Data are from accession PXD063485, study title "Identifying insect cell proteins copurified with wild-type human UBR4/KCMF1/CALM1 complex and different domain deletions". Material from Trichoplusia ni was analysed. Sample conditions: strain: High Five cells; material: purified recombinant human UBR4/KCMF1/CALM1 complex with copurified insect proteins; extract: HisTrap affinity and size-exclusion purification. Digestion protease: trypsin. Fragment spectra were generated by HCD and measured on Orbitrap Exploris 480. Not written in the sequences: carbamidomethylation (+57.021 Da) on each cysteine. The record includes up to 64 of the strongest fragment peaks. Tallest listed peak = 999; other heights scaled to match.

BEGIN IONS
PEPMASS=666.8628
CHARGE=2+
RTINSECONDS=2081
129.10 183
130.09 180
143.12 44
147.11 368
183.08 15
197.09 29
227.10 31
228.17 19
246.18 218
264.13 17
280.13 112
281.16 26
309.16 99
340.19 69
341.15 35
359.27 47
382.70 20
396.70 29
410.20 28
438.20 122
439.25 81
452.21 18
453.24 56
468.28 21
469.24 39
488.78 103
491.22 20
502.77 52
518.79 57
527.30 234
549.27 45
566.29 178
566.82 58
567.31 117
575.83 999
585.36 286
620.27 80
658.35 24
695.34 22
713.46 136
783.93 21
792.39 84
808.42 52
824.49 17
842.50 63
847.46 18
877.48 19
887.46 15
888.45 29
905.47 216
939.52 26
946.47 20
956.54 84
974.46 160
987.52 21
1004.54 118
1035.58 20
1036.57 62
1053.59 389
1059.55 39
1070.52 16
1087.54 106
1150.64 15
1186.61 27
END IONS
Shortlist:
1. (pyro)-EAPPNEKPEIVK - 0.75
Identified fragments: 129.10 is y1-H2O, 130.09 is y1-NH3, 147.11 is y1, 183.08 is b2, 227.10 is PE internal, 228.17 is y2-H2O, 246.18 is y2, 280.13 is b3, 309.16 is PPN internal, 340.19 is PEI internal, 341.15 is PNE internal, 359.27 is y3, 438.20 is PPNE internal, 468.28 is KPEI internal, 469.24 is PNEK internal, 491.22 is b5, 518.79 is y9-NH3++, 527.30 is y9++, 566.29 is PPNEK internal, 566.82 is y10-H2O++, 567.31 is y10-NH3++, 575.83 is y10++, 585.36 is y5, 620.27 is b6, 658.35 is precursor-NH3++, 695.34 is PNEKPE internal, 713.46 is y6, 824.49 is y7-H2O, 842.50 is y7, 939.52 is y8-NH3, 946.47 is a9, 956.54 is y8, 974.46 is b9, 1035.58 is y9-H2O, 1036.57 is y9-NH3, 1053.59 is y9, 1059.55 is a10, 1070.52 is b10-NH3, 1087.54 is b10, 1150.64 is y10, 1186.61 is b11